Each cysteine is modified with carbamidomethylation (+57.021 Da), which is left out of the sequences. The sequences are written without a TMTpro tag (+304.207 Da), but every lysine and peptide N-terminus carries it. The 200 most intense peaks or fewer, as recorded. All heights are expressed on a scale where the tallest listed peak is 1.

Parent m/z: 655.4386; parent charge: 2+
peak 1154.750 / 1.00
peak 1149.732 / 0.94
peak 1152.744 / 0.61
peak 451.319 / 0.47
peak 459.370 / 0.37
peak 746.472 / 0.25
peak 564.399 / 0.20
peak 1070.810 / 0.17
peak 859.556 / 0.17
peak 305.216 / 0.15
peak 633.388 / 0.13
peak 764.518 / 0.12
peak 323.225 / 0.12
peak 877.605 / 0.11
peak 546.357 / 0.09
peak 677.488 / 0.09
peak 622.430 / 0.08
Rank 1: AGSLLLK
Certainty: moderate
Close rivals: AGSLILK - very low; AGLSILK - very low
Peak assignments under the best match: intact tag = 305.22, y1 = 451.32, y2 = 564.40, b4 = 633.39, y3 = 677.49, b5 = 746.47, b6 = 859.56, y5 = 877.61

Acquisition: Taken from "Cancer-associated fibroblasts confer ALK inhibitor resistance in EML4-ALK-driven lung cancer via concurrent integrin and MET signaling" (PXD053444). The sample comes from Homo sapiens. Digested with trypsin. The data come from Q Exactive.